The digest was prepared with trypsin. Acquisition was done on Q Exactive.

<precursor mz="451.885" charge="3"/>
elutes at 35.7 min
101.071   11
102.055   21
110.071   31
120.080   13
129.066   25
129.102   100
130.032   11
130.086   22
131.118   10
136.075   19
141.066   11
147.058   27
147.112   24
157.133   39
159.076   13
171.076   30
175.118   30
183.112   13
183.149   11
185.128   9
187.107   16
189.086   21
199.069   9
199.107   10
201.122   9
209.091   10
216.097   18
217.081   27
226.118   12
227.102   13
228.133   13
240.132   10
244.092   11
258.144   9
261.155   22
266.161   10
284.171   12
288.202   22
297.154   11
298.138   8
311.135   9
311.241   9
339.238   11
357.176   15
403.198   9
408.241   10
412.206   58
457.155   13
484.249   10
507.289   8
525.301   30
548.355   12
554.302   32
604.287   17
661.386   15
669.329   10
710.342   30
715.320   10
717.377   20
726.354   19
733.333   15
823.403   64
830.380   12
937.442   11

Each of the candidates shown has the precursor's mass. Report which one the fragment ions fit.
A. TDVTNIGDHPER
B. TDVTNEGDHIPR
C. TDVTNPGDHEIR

The answer is C.

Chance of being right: 99%
Peak labels: y7+ = 823.403; y7++ = 412.206; y4+ = 554.302; immonium H = 110.071; y1+ = 175.118; b2+ = 217.081; y2+ = 288.202; a2+ = 189.086; immonium E = 102.055; y6+ = 726.354; y8+ = 937.442; y5+ = 669.329; b2-H2O+ = 199.069; y7-H2O++ = 403.198; b3-H2O+ = 298.138